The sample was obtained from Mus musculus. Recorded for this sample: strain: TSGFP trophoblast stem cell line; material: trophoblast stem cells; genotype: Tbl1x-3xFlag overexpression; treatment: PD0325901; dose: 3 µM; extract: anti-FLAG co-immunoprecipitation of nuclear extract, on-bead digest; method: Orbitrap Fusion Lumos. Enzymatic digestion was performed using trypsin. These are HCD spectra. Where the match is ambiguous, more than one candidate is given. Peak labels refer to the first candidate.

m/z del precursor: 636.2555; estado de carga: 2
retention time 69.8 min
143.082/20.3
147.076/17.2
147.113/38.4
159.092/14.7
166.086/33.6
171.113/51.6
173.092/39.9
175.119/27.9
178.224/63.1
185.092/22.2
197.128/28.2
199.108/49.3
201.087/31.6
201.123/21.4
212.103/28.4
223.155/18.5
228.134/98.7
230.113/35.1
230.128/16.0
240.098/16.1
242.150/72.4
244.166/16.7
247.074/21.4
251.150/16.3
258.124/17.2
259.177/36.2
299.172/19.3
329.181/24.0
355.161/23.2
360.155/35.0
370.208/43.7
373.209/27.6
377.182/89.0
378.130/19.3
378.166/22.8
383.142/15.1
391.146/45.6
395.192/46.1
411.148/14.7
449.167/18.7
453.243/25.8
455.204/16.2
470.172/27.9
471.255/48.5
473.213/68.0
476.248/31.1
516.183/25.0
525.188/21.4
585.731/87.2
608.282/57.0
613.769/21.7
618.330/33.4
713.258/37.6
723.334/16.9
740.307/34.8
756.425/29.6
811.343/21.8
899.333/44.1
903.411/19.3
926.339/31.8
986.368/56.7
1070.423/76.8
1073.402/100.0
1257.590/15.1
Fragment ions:
- 147.113: y1+
- 159.092: imm. W
- 171.113: a2+
- 199.108: b2+
- 355.161: b4-H2O+
- 383.142: y3+
- 470.172: y4+
- 585.731: y10++
- 713.258: y6+
- 899.333: y7+
- 986.368: y8+
- 1073.402: y9+
Match: TPSSWNESSC(mmts)K [very high]
Modified residues: methylthio (MMTS) blocking on C10 | Precursor mass error: +0.5 ppm | Share of listed intensity explained: 24% | Cleavages seen: 8 of 10 | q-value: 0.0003 | Protein: Trinucleotide repeat-containing gene 6B protein (Tnrc6b, Q8BKI2) | Protein positions: 755-765 | Organism: Mus musculus | Measured neutral mass: 1270.496 Da | Stretches of unproven order: N6-E7, S9-C10